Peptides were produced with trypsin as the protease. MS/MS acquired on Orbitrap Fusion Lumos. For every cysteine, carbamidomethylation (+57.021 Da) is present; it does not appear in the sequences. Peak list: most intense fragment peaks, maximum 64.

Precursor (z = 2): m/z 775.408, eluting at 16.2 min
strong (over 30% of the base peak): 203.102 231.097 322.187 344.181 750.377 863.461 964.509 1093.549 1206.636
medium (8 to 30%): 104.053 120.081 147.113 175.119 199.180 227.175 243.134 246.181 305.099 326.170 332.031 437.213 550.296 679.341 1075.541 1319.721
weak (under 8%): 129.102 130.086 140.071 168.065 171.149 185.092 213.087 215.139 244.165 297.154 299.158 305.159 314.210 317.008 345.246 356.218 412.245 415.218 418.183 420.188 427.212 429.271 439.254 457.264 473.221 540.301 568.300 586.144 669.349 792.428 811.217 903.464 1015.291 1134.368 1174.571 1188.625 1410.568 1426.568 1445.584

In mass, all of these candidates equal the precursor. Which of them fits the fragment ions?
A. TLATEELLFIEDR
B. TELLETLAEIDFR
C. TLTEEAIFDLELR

The answer is B. b and y ions matched in the spectrum: 4 for A, 14 for B and 3 for C.

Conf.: 99%
Peak assignments:
175.12 y1 +R
322.19 y2 +F
437.21 y3 +D
550.30 y4 +I
679.34 y5 +E
750.38 y6 +A
863.46 y7 +L
964.51 y8 +T
1093.55 y9 +E
1206.64 y10 +L
1319.72 y11 +L
231.10 b2 +TE
344.18 b3 +L
457.26 b4 +L
305.16 y2-NH3
420.19 y3-NH3
1075.54 y9-H2O
1188.63 y10-H2O
213.09 b2-H2O
326.17 b3-H2O
439.25 b4-H2O
568.30 b5-H2O
669.35 b6-H2O
203.10 a2
429.27 a4
199.18 int LL-CO
215.14 int TL
227.18 int LL
243.13 int EL
356.22 int ELL
415.22 int ETLA
120.08 imm. F